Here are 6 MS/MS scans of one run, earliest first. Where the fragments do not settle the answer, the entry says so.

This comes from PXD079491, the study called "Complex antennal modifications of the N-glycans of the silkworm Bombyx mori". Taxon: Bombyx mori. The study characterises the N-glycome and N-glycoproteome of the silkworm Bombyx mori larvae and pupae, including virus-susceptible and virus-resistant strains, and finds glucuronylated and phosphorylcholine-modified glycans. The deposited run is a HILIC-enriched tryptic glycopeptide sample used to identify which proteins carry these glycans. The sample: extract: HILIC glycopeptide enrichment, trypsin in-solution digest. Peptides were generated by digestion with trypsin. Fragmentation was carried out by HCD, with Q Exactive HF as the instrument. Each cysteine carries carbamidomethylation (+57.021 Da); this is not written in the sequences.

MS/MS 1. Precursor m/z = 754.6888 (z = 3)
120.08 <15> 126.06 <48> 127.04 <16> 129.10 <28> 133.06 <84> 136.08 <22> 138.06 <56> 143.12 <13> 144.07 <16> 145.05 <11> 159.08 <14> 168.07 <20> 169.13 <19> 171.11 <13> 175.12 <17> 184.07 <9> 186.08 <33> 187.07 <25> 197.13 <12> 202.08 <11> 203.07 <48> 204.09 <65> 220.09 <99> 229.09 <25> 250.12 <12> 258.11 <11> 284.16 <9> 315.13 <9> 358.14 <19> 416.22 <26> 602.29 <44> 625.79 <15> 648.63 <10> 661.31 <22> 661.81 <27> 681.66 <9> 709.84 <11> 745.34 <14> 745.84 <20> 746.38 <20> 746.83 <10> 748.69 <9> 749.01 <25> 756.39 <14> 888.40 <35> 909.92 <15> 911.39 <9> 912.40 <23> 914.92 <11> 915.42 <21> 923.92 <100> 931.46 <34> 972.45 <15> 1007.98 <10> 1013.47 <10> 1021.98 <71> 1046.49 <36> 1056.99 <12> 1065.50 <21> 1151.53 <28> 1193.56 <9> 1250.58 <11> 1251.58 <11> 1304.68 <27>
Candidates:
* VAEQGHSSDKEHIGQGDAPVSN [0.90]
What each peak is: y1 133.06, y2 220.09, y4 416.22, b2 171.11, b9 911.39, b13^2+ 709.84, b17^2+ 888.40, b18^2+ 923.92, b19^2+ 972.45, b20^2+ 1021.98, b21^2+ 1065.50, y2-18 202.08, y2-17 203.07, b18-18^2+ 914.92, b18-17^2+ 915.42, b20-17^2+ 1013.47, b21-17^2+ 1056.99, a2 143.12, precursor-18^3+ 748.69, precursor-17^3+ 749.01, DA-28 internal 159.08, PV-28 internal 169.13, DA internal 187.07, PV internal 197.13, EQ internal 258.11, PVS internal 284.16, EQG internal 315.13, GQGD internal 358.14

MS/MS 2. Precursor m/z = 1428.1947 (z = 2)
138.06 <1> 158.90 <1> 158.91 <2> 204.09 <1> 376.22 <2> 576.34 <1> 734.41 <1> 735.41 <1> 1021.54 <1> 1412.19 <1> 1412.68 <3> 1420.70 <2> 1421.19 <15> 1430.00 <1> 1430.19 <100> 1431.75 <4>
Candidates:
* QAEQELSDAHEQLNELSAQSASLSAAK [0.60]
* none of these [0.40]
What each peak is: y4 376.22, y6 576.34, y8 734.41

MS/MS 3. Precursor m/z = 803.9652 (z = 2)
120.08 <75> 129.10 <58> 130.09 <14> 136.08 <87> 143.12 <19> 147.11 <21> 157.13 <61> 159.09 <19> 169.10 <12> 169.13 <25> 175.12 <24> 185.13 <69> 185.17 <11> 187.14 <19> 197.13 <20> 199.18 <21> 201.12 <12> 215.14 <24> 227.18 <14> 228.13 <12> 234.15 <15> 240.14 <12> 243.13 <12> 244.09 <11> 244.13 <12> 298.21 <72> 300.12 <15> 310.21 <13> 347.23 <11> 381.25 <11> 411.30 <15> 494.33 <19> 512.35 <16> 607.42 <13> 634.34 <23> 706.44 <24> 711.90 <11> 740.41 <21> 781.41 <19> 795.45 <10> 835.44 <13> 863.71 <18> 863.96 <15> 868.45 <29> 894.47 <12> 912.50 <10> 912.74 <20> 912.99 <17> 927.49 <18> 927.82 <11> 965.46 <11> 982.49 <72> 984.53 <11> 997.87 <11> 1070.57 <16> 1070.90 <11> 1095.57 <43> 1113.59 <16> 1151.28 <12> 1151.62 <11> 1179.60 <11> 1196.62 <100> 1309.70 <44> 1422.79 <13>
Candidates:
* AIIITINSFGTELSK [0.99]
What each peak is: y1 147.11, y2 234.15, y3 347.23, y6 634.34, y7 781.41, y8 868.45, y9 982.49, y10 1095.57, y11 1196.62, y12 1309.70, y13 1422.79, y13^2+ 711.90, b2 185.13, b3 298.21, b4 411.30, b5 512.35, y1-18 129.10, y1-17 130.09, y9-17 965.46, y11-17 1179.60, b5-18 494.33, b6-18 607.42, a2 157.13, precursor-17^2+ 795.45, IT-28 internal 187.14, IT-18 internal 197.13, II-28 internal 199.18, LS internal 201.12, IT internal 215.14, II internal 227.18, IN internal 228.13, EL internal 243.13, imm(F) 120.08

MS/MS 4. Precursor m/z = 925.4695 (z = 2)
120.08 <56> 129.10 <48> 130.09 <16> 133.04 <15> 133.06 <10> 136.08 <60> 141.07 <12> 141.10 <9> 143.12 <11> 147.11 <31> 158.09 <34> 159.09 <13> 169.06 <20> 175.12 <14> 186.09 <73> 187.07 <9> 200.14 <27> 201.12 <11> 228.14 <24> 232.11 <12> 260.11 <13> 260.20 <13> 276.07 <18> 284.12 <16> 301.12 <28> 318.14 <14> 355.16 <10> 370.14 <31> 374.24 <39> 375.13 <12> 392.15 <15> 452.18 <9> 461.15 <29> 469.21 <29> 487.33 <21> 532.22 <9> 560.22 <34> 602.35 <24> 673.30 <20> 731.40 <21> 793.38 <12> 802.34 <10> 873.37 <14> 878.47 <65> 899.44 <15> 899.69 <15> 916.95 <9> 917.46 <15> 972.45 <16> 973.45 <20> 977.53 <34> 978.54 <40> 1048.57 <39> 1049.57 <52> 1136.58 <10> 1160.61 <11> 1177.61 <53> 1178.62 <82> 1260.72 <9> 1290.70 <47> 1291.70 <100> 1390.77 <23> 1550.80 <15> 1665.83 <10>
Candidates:
* NADCVIEAVFEDINIK [0.99]
What each peak is: y1 147.11, y2 260.20, y3 374.24, y4 487.33, y5 602.35, y6 731.40, y7 878.47, y8 977.53, y9 1048.57, y10 1177.61, y11 1290.70, b2 186.09, b3 301.12, b4 461.15, b5 560.22, b6 673.30, b7 802.34, b8 873.37, b9 972.45, y1-18 129.10, y1-17 130.09, b2-17 169.06, a2 158.09, a5 532.22, AD internal 187.07, IN-28 internal 200.14, IN internal 228.14, CV-28 internal 232.11, CV internal 260.11, DC internal 276.07, DCV internal 375.13, FED internal 392.15, imm(F) 120.08, imm(C(cam)) 133.04, b9 isotope 973.45, y8 isotope 978.54

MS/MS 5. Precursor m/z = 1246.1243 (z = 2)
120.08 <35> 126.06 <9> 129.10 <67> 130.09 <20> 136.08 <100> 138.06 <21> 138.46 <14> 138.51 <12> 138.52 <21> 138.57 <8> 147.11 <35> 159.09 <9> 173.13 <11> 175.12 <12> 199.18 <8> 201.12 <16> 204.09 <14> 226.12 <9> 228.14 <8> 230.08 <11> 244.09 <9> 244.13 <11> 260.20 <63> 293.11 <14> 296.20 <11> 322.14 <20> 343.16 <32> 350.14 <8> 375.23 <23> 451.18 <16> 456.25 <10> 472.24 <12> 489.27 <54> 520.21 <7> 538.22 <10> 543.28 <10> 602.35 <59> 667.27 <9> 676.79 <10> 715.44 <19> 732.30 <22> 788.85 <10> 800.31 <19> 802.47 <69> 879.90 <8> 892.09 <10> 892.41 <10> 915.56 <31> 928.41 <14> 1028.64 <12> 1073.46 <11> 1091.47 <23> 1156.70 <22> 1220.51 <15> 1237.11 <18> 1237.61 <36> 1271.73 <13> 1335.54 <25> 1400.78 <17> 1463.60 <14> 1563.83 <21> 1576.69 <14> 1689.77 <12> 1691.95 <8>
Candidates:
* TGYESFDKYEDQIISIINDLK [0.99]
What each peak is: y1 147.11, y2 260.20, y3 375.23, y4 489.27, y5 602.35, y6 715.44, y7 802.47, y8 915.56, y9 1028.64, y10 1156.70, y11 1271.73, y12 1400.78, y13 1563.83, b3 322.14, b4 451.18, b5 538.22, b7 800.31, b8 928.41, b9 1091.47, b10 1220.51, b11 1335.54, b12 1463.60, b12^2+ 732.30, b13 1576.69, b13^2+ 788.85, b14 1689.77, y1-18 129.10, y1-17 130.09, y4-17 472.24, b5-18 520.21, b6-18 667.27, b9-18 1073.46, b15-18^2+ 879.90, precursor-18^2+ 1237.11, precursor-17^2+ 1237.61, IS-28 internal 173.13, IS internal 201.12, IN internal 228.14, ND internal 230.08, DQ internal 244.09, DK internal 244.13, YE internal 293.11, IND internal 343.16, GYE internal 350.14, IIND internal 456.25, imm(F) 120.08, imm(Y) 136.08

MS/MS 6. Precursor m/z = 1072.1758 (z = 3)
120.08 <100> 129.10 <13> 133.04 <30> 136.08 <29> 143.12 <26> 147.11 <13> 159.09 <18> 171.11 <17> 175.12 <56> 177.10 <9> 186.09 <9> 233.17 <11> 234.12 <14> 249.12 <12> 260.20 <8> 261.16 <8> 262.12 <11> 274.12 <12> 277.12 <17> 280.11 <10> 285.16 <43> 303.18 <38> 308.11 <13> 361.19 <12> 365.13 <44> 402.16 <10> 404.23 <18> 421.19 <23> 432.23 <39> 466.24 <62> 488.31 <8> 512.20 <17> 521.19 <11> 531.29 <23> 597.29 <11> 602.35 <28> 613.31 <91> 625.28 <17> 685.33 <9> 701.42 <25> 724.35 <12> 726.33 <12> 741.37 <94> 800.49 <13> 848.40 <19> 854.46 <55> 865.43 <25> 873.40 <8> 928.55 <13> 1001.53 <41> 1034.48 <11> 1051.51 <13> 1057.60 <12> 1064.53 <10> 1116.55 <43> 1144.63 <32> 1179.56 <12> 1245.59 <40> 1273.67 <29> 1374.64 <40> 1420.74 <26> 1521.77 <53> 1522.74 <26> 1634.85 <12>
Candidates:
* AVNFVGNYWQTNADLFEEDFLQFYQR [0.99]
What each peak is: y1 175.12, y2 303.18, y3 466.24, y4 613.31, y5 741.37, y6 854.46, y7 1001.53, y8 1116.55, y9 1245.59, y10 1374.64, b2 171.11, b3 285.16, b4 432.23, b5 531.29, b8 865.43, b9 1051.51, b10 1179.56, y5-17 724.35, b7-17 685.33, b8-17 848.40, b9-17 1034.48, a2 143.12, a4 404.23, NA internal 186.09, LF-28 internal 233.17, NF-28 internal 234.12, FE-28 internal 249.12, LF internal 261.16, NF internal 262.12, FE internal 277.12, VNF internal 361.19, TNAD internal 402.16, imm(F) 120.08, imm(Y) 136.08, imm(W) 159.09